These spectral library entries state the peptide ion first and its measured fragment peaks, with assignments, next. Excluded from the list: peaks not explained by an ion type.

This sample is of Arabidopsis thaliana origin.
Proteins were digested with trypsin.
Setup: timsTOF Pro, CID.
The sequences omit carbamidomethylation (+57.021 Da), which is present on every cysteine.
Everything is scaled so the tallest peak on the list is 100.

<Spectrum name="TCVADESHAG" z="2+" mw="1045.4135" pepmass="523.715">
<productMz>785.351 686.284 615.245 1046.431 945.389 361.160 262.091 371.171 464.194 469.175 284.137 547.224</productMz>
<h>100 87 35 29 29 23 23 11 6 5 4 3</h>
<ann>"y8" "y7" "y6" "precursor" "y9" "b3" "b2" "y4" "y9-H2O 2+" "DESH internal" "y3" "b5"</ann>
</Spectrum>
Reliability: 0.99